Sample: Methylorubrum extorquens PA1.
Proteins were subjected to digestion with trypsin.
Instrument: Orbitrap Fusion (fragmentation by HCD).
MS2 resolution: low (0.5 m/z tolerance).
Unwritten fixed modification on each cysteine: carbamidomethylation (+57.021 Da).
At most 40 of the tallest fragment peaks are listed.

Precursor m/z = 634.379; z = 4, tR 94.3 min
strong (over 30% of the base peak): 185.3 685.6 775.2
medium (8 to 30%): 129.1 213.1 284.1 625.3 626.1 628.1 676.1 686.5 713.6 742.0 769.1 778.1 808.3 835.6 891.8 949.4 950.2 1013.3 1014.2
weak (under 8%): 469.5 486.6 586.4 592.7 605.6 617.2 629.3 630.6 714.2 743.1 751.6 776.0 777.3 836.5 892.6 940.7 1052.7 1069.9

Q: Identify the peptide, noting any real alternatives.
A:
  IVALLKDLDALDAVRIETVTIPR, 0.99

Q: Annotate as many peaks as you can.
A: 185.3 [a2+] | 213.1 [b2+] | 284.1 [b3+] | 592.7 [y10++] | 617.2 [b17+++] | 628.1 [y11++] | 685.6 [y12++] | 713.6 [y19+++] | 742.0 [y13++] | 775.2 [y21+++] | 891.8 [y16++] | 949.4 [y17++] | 1013.3 [y18++] | 1052.7 [b10+] | 1069.9 [y19++]

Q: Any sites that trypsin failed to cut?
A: No cut occurred after K6 and R15, so the count is 2.

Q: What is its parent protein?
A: Putative glutathione S-transferase (TK0001_3286, A0A2N9ARC7), residues 15 to 37.

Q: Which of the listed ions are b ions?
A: b2, b3, b10 and b17.

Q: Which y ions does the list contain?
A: y10, y11, y12, y13, y16, y17, y18, y19 and y21.